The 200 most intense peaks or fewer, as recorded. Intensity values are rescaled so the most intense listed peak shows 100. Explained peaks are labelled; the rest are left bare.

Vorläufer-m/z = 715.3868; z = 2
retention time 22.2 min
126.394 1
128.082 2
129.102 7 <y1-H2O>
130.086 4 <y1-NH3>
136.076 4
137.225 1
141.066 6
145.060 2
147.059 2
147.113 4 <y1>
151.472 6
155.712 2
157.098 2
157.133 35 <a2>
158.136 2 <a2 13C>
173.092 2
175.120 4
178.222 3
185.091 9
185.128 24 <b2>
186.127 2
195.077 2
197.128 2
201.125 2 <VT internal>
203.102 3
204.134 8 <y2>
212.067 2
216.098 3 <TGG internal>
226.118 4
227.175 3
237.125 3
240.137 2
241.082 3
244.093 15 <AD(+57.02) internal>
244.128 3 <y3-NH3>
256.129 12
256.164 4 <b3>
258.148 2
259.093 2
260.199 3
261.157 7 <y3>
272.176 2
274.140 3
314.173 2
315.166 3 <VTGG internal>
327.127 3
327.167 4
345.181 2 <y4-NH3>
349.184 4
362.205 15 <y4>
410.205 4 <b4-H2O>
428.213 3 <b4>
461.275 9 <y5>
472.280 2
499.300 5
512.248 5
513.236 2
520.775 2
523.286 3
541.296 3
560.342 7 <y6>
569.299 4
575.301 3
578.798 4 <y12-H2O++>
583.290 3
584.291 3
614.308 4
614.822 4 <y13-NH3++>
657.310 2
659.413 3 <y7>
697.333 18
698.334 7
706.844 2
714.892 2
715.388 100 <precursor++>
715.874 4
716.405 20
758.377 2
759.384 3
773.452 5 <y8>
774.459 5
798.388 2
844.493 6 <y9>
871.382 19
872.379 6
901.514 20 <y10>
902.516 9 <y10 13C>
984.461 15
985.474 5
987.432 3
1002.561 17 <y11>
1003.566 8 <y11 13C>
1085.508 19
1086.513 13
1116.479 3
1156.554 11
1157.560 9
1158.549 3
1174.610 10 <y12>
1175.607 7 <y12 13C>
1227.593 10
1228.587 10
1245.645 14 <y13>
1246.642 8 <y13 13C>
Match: AIAD(+57.02)TGANVVVTGGK
Match confidence: good, 90%
Molecular formula: C60H104N18O22
Explained intensity: 52%
Backbone bonds with an ion: 13 of 14
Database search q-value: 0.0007
Protein match: T-complex protein 1 subunit theta (CCT8, P50990)
Protein's organism: Homo sapiens

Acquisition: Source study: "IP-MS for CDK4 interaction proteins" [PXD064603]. The sample was taken from Homo sapiens. Flag immunoprecipitation-mass spectrometry was used to find proteins that interact with CDK4, seeking deubiquitinases that control CDK4 stability. HEK-293T cells were transfected with Flag-tagged CDK4 or an empty Flag vector and the anti-Flag pull-downs were compared. Sample conditions: strain: HEK-293T; material: cells; genotype: Flag-CDK4 overexpression; treatment: anti-Flag immunoprecipitation; time: 48 h after transfection; extract: Flag M2-agarose pull-down, SDS-PAGE. enzyme=trypsin. Fragmentation: HCD; instrument: Orbitrap Fusion Lumos.